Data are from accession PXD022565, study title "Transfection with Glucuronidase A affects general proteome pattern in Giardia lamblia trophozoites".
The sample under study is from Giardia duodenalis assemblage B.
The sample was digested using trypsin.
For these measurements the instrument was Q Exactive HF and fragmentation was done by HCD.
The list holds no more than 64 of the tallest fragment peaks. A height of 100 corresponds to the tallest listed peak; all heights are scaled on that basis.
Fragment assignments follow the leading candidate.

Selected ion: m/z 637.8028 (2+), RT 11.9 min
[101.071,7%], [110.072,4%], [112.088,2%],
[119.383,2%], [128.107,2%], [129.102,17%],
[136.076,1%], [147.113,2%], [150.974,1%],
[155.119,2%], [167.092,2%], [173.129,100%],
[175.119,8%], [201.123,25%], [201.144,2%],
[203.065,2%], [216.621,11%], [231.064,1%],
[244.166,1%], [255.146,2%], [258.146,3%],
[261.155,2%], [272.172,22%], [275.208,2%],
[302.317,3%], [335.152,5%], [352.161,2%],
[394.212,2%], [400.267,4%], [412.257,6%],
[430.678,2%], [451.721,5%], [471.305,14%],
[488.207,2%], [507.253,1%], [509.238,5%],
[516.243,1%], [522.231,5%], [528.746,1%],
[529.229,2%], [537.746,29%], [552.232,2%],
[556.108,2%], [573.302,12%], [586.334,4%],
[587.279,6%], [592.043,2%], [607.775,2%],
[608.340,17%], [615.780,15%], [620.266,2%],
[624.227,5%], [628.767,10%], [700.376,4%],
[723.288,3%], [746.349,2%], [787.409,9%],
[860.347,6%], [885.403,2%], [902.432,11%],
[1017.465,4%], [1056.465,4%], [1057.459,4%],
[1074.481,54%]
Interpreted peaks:
175.119,y1 +R
272.172,y2 +P
400.267,y3 +K
471.305,y4 +A
586.334,y5 +D
700.376,y6 +N
787.409,y7 +S
394.212,y7^2+
902.432,y8 +D
451.721,y8^2+
1017.465,y9 +D
509.238,y9^2+
1074.481,y10 +G
537.746,y10^2+
587.279,y11^2+ +V
201.123,b2 +TV
258.146,b3 +G
488.207,b5 +DD
255.146,y2-17
885.403,y8-17
1056.465,y10-18
1057.459,y10-17
528.746,y10-18^2+
529.229,y10-17^2+
173.129,a2
203.065,DS internal
231.064,DD internal
112.088,immonium R-17
Peptide call: TVGDDSNDAKPR (very strong)
PTMs: none
Formula: C50H83N17O22
Precursor mass error: +0.9 ppm
Share of listed intensity explained: 67%
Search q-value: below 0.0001
Order not fixed by the main ion series: none